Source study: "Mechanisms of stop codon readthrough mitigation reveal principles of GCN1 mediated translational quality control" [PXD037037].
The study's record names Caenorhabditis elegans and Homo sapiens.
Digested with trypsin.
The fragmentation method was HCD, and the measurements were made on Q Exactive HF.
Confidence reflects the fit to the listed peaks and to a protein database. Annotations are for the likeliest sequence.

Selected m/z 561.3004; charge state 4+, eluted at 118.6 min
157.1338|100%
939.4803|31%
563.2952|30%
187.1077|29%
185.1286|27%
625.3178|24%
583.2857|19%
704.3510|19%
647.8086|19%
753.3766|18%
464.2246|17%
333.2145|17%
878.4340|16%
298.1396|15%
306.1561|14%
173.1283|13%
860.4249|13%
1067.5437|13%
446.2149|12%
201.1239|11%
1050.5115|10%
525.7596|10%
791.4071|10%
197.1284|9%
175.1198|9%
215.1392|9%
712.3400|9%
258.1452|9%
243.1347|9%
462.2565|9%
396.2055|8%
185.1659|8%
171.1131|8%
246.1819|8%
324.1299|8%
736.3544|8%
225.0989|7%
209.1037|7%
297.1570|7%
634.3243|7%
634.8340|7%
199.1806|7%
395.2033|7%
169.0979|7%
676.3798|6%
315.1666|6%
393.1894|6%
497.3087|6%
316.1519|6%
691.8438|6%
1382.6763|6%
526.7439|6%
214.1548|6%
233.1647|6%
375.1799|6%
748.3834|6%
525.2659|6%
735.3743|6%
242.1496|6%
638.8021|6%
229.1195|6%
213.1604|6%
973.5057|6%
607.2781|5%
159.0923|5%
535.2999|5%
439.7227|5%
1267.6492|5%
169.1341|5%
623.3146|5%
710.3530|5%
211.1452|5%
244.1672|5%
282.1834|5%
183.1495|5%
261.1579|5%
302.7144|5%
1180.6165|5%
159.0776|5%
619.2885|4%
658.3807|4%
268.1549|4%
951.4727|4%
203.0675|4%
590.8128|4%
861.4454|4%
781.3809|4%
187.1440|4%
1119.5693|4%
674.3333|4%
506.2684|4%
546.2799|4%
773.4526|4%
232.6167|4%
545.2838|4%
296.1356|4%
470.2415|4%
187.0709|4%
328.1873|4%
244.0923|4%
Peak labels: 157.1338 is a2, 939.4803 is y7, 563.2952 is internal PAHSAV, 185.1286 is b2, 625.3178 is y5, 753.3766 is y6, 464.2246 is internal PAHSA, 333.2145 is y3, 298.1396 is internal LDS-H2O, 306.1561 is internal PAH, 1067.5437 is y8, 1050.5115 is y8-NH3, 525.7596 is y8-NH3^2+, 258.1452 is internal SAV, 462.2565 is y4, 246.1819 is y2, 736.3544 is y6-NH3, 634.3243 is y10^2+, 395.2033 is internal HSAV, 393.1894 is internal PAHS, 316.1519 is internal LDS, 691.8438 is y11^2+, 1382.6763 is y11, 748.3834 is y12^2+, 525.2659 is y8-H2O^2+, 735.3743 is y6-H2O, 1267.6492 is y10, 282.1834 is b3, 1180.6165 is y9, 590.8128 is y9^2+, 296.1356 is internal AHS, 470.2415 is y7^2+, 328.1873 is internal VLD
Possible peptides:
1. ALPAHSAVLDSLQK(cm)QYESVK	75%
Neutral mass: 2241.172 Da